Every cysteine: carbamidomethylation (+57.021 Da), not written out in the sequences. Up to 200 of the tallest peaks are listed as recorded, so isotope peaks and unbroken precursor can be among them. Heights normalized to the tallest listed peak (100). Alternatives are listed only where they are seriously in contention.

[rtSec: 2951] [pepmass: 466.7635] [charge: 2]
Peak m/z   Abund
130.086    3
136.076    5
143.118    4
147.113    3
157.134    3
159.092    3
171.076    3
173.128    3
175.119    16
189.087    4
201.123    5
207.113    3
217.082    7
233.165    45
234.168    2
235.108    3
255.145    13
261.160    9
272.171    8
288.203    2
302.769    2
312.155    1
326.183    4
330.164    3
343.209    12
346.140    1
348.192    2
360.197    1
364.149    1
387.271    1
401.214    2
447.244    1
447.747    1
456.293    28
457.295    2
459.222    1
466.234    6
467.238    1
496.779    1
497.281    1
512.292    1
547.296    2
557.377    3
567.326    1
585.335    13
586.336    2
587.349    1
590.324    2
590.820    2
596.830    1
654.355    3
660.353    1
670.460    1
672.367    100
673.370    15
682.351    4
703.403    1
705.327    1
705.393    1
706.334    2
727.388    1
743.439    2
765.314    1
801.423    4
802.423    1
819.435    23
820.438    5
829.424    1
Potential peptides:
1. LFSELAPR	99%
Mods: none
Theoretical neutral mass: 931.5127 Da
Error: -0.3 ppm
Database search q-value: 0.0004
Observed mass: 931.512 Da
Order not shown by the fragments: none
Peaks accounted for: 175.119 y1, 189.087 internal-SE-CO, 207.113 internal-FS-CO, 217.082 internal-SE, 233.165 a2, 234.168 a2 13C, 235.108 internal-FS, 255.145 y2-NH3, 261.160 b2, 272.171 y2, 312.155 internal-SEL-H2O, 326.183 y3-NH3, 330.164 internal-SEL, 343.209 y3, 346.140 internal-FSE-H2O, 348.192 b3, 364.149 internal-FSE, 401.214 y7-H2O++, 456.293 y4, 457.295 y4 13C, 459.222 b4-H2O, 567.326 y5-H2O, 585.335 y5, 586.336 y5 13C, 590.324 b5, 654.355 y6-H2O, 672.367 y6, 673.370 y6 13C, 801.423 y7-H2O, 802.423 y7-H2O 13C, 819.435 y7, 820.438 y7 13C

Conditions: The digesting enzyme was trypsin. Which instrument? Q Exactive.